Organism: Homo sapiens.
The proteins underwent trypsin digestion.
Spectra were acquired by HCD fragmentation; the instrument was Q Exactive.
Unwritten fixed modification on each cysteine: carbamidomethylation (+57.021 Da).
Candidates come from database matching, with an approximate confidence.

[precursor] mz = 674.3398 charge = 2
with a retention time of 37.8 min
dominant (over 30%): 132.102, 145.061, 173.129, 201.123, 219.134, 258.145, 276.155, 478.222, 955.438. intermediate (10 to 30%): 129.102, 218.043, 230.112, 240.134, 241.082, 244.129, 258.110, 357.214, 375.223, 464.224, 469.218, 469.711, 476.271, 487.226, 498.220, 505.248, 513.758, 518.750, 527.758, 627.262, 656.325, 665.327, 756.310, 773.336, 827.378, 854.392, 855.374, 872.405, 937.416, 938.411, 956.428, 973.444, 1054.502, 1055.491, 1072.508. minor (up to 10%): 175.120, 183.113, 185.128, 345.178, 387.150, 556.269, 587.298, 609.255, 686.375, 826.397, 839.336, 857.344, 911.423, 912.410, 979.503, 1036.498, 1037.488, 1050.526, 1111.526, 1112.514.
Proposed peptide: QEEKEEVTVGSL
ID confidence: very strong, 99%
Modifications: none; Precursor error: +6.3 ppm; Intensity explained: 71%; Bonds covered: 8 of 11; From protein: Stimulator of interferon genes protein (STING1, Q86WV6); Protein positions: 335-346; Protein's organism: Homo sapiens; Order not shown by the fragments: Q1-E2, K4-E6
Fragment assignments:
mz,ion
132.10,y1
145.06,int(GS)
201.12,y2-18
219.13,y2
230.11,a2
241.08,b2-17
244.13,int(VGS)
258.11,b2
258.15,y3-18
276.16,y3
345.18,int(TVGS)
357.21,y4-18
375.22,y4
387.15,b3
476.27,y5
478.22,b8-18^2+
487.23,b8^2+
498.22,b4-17
527.76,b9-18^2+
556.27,b10-18^2+
627.26,b5-17
665.33,parent-18^2+
686.38,y7-18
756.31,b6-17
773.34,b6
854.39,b7-18
855.37,b7-17
872.41,b7
955.44,b8-18
956.43,b8-17
973.44,b8
1054.50,b9-18
1055.49,b9-17
1072.51,b9
1111.53,b10-18
1112.51,b10-17